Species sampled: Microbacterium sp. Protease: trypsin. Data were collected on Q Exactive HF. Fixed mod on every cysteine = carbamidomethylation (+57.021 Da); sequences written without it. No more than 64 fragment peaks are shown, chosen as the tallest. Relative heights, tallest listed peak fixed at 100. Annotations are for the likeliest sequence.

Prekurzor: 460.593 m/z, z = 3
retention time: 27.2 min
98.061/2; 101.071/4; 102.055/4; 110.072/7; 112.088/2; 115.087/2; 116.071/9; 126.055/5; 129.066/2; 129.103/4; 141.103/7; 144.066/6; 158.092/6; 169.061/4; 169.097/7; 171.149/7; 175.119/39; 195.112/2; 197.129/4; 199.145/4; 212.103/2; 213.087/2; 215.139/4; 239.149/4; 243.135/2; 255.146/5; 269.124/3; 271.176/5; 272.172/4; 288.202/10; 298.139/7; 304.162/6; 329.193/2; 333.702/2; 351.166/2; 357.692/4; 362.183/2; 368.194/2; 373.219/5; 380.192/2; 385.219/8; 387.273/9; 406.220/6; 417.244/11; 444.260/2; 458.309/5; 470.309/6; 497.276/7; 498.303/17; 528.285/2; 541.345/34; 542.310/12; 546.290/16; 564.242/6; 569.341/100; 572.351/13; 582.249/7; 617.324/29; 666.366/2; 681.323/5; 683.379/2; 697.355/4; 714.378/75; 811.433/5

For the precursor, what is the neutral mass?
1378.757 Da, from (m/z − 1.00728) × 3.

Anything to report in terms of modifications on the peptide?
None to report.

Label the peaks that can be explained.
102.055 (E immonium); 112.088 (R-NH3 immonium); 141.103 (int AP-CO); 158.092 (y1-NH3); 169.097 (int AP); 175.119 (y1); 195.112 (int PP); 239.149 (b2-NH3); 298.139 (int PAE); 304.162 (y2); 333.702 (b6++); 357.692 (y6++); 368.194 (b3-NH3); 373.219 (b7-H2O++); 385.219 (b3); 406.220 (y7++); 417.244 (y3); 470.309 (a4); 498.303 (b4); 541.345 (a5); 546.290 (y4); 569.341 (b5); 617.324 (y5); 697.355 (y6-NH3); 714.378 (y6); 811.433 (y7)

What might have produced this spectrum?
VRELAPPAEIER
Est. probability: 0.99
Apparently also in the isolation window: ELHSDVQNAVLR (3+), giving 243.135 (b2); 288.202 (y2); 380.192 (b3); 387.273 (y3); 458.309 (y4); 572.351 (y5); 582.249 (b5); 681.323 (b6)